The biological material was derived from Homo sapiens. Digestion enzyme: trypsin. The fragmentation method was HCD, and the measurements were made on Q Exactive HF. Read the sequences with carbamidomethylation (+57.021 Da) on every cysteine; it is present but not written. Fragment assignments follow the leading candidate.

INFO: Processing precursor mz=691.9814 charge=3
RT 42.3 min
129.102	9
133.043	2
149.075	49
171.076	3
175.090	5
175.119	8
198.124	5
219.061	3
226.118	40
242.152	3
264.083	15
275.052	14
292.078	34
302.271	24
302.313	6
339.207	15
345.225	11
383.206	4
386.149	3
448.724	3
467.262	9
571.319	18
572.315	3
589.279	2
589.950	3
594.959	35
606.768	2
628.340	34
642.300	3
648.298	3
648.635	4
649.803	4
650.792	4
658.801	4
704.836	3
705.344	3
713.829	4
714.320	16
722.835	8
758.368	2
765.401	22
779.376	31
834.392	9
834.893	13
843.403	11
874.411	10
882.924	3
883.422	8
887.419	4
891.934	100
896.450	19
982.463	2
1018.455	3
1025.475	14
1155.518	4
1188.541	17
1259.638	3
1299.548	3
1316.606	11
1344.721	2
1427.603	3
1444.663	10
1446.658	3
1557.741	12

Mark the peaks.
175.119 -> y1+ +R, 345.225 -> y3+ +GL, 571.319 -> y5+ +PE, 628.340 -> y6+ +G, 765.401 -> y7+ +H, 383.206 -> y7++, 896.450 -> y8+ +M, 448.724 -> y8++, 1025.475 -> y9+ +E, 1188.541 -> y10+ +Y, 1316.606 -> y11+ +Q, 658.801 -> y11++, 1444.663 -> y12+ +Q, 722.835 -> y12++, 1557.741 -> y13+ +L, 779.376 -> y13++, 843.403 -> y14++ +Q, 891.934 -> y15++ +P, 594.959 -> y15+++, 648.298 -> y16+++ +C, 292.078 -> b2+ +MC, 649.803 -> y11-H2O++, 713.829 -> y12-H2O++, 714.320 -> y12-NH3++, 834.392 -> y14-H2O++, 834.893 -> y14-NH3++, 882.924 -> y15-H2O++, 883.422 -> y15-NH3++, 264.083 -> a2+, 198.124 -> int. PQ-CO, 226.118 -> int. PQ, 242.152 -> int. QL, 386.149 -> int. CPQ, 467.262 -> int. PQLQ, 133.043 -> imm(C(cam)), 648.635 -> y16+++ 13C

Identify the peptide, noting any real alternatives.
MCPQLQQYEMHGPEGLR 99%